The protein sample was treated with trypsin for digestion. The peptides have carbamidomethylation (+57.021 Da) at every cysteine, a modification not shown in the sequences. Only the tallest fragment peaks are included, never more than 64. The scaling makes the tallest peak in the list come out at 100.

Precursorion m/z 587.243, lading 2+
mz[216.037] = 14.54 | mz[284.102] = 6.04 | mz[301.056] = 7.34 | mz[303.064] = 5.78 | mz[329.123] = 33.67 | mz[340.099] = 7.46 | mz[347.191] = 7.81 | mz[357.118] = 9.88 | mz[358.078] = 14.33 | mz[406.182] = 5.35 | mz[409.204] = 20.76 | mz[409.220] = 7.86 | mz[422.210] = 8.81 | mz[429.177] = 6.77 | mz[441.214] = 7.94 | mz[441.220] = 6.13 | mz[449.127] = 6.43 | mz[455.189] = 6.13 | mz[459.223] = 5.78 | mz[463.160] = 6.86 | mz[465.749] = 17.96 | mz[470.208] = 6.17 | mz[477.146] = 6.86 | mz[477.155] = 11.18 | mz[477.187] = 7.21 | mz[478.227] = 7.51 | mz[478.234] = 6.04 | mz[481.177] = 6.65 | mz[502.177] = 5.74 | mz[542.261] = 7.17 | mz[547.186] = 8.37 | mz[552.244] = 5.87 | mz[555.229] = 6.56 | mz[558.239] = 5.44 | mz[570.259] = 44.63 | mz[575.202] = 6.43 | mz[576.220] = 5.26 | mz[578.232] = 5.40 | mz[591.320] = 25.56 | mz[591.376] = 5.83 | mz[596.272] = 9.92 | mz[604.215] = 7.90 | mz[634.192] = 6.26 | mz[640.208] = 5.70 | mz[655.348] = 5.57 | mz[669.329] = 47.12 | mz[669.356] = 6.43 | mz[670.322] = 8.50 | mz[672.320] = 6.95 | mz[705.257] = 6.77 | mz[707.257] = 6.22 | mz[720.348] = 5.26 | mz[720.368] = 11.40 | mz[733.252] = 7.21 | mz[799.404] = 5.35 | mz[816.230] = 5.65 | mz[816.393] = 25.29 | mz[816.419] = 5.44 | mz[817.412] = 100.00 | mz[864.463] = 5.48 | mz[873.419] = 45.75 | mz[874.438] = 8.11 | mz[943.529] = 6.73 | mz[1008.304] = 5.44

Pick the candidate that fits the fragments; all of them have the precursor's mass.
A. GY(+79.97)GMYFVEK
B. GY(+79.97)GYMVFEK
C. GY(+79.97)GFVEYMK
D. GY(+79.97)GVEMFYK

Answer: C
A count of matched b and y ions gives 4 for A, 4 for B, 9 for C and 4 for D.

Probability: 0.99
Annotated peaks: {"301.06": "b2", "358.08": "b3", "441.21": "y3", "552.24": "y4-H2O", "570.26": "y4", "576.22": "a5", "578.23": "precursor-H2O++", "604.22": "b5", "669.33": "y5", "705.26": "a6", "733.25": "b6", "816.39": "y6", "873.42": "y7"}